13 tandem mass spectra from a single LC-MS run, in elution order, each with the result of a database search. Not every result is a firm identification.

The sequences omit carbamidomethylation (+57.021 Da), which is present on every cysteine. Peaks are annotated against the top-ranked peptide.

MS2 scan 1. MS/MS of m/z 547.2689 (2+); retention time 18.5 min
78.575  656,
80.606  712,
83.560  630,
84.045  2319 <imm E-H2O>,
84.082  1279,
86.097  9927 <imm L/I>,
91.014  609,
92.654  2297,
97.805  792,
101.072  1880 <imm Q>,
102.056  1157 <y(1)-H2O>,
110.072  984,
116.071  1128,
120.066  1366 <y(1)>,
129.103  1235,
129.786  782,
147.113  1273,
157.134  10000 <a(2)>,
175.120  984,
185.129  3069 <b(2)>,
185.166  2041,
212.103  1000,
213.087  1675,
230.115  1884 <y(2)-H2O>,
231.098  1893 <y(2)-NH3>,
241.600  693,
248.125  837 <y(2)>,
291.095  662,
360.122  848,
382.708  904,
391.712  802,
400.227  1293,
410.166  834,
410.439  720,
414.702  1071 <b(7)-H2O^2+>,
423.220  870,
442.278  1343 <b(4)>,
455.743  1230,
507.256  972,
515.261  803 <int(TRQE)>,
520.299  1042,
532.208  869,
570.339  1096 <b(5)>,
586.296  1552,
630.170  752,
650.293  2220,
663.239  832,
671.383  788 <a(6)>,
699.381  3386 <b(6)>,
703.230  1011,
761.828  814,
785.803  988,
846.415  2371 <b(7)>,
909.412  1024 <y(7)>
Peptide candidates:
#1 ALTRQEM(+15.99)QT (confidence 0.99)
Formula: C43H76N14O17S
Intensity explained: 55%
Bond coverage: 6 of 8

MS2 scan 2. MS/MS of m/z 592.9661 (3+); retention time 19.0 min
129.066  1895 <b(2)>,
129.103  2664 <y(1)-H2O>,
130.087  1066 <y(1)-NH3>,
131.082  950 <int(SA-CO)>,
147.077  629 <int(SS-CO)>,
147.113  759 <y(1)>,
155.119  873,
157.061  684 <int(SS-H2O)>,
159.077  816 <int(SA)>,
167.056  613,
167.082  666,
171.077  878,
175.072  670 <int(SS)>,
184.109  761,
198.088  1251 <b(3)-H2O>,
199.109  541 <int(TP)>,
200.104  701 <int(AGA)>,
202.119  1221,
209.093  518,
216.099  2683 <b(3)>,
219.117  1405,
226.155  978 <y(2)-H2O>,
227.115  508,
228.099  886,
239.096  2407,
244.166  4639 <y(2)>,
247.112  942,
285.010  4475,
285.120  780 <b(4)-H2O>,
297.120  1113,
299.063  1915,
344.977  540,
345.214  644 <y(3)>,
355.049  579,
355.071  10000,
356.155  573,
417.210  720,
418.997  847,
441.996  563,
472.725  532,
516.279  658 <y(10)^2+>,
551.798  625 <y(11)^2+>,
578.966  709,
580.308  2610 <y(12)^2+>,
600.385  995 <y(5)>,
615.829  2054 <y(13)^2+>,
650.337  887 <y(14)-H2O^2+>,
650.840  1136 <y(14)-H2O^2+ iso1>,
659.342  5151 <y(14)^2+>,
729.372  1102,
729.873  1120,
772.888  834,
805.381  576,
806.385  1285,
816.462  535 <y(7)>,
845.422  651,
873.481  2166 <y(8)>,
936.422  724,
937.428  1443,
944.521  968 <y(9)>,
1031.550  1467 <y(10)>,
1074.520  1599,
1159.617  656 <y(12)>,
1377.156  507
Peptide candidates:
#1 AGSSRSAGASAGTDRVTPK with an M+1 precursor (confidence 0.90)
Formula: C70H122N26O28
Intensity explained: 49%
Bond coverage: 14 of 18

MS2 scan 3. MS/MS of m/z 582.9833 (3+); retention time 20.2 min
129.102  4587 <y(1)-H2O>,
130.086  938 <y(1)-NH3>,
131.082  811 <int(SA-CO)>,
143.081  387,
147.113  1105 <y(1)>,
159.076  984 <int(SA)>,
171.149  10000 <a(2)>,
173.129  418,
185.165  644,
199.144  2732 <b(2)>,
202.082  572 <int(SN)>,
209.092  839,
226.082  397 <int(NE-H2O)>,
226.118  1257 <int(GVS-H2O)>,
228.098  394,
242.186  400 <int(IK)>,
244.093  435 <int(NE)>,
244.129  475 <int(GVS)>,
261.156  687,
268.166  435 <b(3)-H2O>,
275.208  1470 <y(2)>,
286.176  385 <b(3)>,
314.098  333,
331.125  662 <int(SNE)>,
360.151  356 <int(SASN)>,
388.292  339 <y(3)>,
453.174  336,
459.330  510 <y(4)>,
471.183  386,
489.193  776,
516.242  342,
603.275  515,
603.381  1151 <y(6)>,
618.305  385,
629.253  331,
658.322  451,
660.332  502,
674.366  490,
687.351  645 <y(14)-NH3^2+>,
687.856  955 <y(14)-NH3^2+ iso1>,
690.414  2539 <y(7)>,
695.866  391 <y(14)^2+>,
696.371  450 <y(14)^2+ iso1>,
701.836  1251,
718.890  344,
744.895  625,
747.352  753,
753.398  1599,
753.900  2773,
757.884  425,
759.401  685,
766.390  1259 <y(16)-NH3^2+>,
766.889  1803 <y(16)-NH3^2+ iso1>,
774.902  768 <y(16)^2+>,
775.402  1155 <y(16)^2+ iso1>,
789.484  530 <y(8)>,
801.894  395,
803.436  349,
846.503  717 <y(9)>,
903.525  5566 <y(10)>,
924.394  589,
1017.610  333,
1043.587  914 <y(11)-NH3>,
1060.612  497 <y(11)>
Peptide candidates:
#1 VVSASNER(+0.98)GGVSGSAIKK (confidence 0.90)
Formula: C72H127N23O27
Intensity explained: 72%
Bond coverage: 13 of 17

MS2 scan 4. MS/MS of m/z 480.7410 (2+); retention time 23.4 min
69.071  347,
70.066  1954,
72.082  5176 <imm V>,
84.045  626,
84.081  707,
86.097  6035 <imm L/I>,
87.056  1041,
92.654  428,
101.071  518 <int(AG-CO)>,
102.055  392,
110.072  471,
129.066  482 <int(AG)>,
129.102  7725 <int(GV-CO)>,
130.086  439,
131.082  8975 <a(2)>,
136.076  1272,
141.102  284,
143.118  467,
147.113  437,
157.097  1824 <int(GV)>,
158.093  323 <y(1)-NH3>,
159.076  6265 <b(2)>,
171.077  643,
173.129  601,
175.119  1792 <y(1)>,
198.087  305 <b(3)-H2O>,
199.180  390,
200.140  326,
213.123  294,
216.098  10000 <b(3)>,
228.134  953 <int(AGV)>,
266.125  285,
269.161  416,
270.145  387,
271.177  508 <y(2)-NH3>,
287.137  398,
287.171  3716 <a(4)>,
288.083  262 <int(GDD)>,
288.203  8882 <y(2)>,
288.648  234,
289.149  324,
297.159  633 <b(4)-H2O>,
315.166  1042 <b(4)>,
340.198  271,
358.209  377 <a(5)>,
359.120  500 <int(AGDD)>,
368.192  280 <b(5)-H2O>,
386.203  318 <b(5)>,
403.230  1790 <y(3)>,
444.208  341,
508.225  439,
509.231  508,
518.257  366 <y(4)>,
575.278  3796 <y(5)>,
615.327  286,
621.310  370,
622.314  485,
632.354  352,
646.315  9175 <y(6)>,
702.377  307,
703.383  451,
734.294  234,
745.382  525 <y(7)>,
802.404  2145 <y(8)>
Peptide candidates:
#1 SAGVAGDDLR (confidence 0.99)
Formula: C38H65N13O16
Intensity explained: 83%
Bond coverage: 8 of 9

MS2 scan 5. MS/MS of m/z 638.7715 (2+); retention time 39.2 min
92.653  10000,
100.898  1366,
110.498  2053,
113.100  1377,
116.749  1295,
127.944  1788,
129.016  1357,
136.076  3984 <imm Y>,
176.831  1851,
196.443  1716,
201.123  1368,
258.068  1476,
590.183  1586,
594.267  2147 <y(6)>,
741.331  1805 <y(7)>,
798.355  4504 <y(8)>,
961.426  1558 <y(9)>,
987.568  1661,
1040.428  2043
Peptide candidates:
#1 GGGGSYGFSGGSMR (confidence 0.90)
Formula: C52H77N17O19S
Intensity explained: 31%
Bond coverage: 4 of 13

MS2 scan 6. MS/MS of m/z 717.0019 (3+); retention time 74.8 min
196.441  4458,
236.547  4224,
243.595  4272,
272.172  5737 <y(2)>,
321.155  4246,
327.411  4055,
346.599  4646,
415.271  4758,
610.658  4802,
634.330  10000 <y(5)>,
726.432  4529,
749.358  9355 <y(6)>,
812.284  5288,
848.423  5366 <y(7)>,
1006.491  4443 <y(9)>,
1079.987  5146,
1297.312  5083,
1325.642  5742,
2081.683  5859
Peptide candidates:
#1 AASDSQDLQEPSAVDFTNPR with an M+1 precursor (confidence 0.90)
Formula: C89H138N26O36
Intensity explained: 34%
Bond coverage: 5 of 19

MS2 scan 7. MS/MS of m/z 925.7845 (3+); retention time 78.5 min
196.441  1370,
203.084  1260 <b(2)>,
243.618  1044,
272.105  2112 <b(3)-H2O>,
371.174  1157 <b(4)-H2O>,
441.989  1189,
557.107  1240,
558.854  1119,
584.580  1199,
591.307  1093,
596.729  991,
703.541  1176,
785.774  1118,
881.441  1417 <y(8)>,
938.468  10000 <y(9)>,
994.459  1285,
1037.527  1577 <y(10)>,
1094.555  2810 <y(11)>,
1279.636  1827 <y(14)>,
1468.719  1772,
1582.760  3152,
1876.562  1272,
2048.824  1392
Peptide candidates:
#1 AMSVSSSSSGIRRSTGGAGVGGSSFSIQR with an M+2 precursor (confidence 0.90)
Formula: C111H189N39O42S
Intensity explained: 52%
Bond coverage: 6 of 28

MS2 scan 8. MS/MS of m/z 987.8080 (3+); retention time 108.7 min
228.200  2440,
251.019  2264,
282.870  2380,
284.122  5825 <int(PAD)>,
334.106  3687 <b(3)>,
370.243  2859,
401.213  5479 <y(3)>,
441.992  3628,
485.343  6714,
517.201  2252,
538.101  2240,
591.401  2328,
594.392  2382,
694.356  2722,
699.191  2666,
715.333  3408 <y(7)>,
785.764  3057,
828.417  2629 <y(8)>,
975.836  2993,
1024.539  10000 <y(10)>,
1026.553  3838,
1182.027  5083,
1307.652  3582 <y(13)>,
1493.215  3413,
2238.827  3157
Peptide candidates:
#1 MSDLLSIHRGMEPADPDAPVLAAGDPER with an M+1 precursor (confidence 0.60)

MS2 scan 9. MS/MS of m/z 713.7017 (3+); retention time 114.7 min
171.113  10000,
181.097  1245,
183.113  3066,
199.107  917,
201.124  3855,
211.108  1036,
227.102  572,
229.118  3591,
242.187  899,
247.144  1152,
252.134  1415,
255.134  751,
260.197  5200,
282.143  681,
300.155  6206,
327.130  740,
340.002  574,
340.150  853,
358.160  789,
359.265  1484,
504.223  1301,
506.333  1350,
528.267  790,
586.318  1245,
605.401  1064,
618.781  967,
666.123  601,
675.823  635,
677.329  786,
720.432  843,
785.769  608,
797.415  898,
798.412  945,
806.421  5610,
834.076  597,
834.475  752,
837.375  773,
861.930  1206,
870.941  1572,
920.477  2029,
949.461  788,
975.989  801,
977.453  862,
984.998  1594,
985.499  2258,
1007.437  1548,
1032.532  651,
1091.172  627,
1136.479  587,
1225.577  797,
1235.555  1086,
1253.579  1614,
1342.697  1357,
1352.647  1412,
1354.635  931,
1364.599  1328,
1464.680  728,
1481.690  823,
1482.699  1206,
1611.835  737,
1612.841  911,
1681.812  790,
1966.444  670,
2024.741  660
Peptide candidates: unassigned

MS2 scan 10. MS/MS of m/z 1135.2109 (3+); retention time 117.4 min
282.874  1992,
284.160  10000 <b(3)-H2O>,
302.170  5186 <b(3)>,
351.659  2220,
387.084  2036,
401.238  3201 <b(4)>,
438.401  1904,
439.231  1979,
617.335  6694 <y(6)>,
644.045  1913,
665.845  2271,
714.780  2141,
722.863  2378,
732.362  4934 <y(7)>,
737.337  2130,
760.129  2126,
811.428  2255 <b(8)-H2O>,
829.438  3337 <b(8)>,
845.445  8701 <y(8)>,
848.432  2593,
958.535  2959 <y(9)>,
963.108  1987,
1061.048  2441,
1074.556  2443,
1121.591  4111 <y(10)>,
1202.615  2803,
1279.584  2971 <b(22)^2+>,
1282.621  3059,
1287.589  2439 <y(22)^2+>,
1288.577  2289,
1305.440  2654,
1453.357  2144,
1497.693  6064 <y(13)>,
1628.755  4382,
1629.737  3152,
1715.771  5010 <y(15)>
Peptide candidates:
#1 TTVVADKNPFQQNMLSMSECYILDNGGNKK with an M+1 precursor (confidence 0.90)
Formula: C144H232N40O49S3
Intensity explained: 56%
Bond coverage: 10 of 29

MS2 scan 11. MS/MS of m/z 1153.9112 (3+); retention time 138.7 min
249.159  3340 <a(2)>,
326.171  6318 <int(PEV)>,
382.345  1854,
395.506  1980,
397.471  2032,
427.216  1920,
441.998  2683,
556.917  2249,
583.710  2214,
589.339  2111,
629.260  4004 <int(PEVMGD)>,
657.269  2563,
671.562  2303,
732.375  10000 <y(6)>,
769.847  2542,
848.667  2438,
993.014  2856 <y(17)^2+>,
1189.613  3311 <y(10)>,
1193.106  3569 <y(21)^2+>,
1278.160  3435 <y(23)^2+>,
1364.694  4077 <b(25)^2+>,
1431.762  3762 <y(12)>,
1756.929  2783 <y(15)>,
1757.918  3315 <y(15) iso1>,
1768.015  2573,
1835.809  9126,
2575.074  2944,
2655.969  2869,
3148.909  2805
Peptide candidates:
#1 YLPEVMGDGLASQ(+0.98)INNPEVEIDITKPDMTIR (confidence 0.25)
#2 YLPEVMGDGLASQIN(+0.98)NPEVEIDITKPDMTIR (confidence 0.10)
#3 YLPEVMGDGLASQINN(+0.98)PEVEIDITKPDMTIR (confidence 0.10)
#4 YLPEVMGDGLASQINNPEVEIDITKPDMTIR with an M+1 precursor (confidence 0.10)

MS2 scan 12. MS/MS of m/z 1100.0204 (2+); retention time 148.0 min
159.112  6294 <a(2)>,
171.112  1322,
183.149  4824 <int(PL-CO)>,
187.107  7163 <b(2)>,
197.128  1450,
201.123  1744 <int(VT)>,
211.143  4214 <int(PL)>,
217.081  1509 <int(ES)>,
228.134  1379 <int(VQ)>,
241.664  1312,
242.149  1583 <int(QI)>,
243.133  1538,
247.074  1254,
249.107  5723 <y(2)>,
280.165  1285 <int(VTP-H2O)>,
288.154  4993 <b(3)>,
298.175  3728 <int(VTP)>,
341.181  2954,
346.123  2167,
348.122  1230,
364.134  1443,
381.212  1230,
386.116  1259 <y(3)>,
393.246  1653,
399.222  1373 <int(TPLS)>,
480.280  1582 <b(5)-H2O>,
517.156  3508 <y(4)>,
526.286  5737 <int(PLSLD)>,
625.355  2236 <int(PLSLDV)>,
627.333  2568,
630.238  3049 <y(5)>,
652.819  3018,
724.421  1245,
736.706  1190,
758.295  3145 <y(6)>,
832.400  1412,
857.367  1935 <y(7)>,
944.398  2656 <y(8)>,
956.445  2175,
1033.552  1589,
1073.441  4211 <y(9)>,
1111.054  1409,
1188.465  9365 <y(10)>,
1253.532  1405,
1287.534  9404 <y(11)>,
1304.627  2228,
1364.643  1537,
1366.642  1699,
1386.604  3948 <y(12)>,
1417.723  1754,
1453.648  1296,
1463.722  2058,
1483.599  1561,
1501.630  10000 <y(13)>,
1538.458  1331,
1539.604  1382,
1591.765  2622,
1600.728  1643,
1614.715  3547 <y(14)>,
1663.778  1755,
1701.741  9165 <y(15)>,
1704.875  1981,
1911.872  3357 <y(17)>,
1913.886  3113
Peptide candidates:
#1 SVTPLSLDVVDESVQIMDTE and a sodium ion in place of a proton (+21.982 Da), position not fixed by the fragments (confidence 0.90)

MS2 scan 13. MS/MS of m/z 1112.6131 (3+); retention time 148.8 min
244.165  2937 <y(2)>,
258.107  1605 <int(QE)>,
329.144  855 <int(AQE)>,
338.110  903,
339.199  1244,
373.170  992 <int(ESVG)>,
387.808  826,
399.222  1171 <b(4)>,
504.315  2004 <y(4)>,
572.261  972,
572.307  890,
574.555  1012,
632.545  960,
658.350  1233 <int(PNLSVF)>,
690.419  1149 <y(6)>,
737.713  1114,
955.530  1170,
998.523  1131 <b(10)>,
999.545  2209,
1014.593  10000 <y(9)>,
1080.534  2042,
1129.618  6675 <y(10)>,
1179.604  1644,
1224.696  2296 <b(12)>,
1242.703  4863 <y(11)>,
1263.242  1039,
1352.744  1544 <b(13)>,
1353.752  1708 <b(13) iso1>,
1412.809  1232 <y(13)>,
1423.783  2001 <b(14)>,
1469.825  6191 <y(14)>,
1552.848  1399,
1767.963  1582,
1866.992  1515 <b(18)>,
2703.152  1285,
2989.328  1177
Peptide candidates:
#1 GLIDGTN(+0.98)GLRLLQAQESVGGILDPNLSVFLPK (confidence 0.80)

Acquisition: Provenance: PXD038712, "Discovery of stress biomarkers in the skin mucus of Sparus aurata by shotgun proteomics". Sample source (organism): Sparus aurata. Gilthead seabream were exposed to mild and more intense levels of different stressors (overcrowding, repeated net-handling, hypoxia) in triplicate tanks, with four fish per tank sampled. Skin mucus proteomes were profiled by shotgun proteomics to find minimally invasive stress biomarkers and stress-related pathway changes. Conditions of this sample: material: skin mucus; treatment: hypoxia. Digestion enzyme: trypsin. Mass spectrometer: Q Exactive.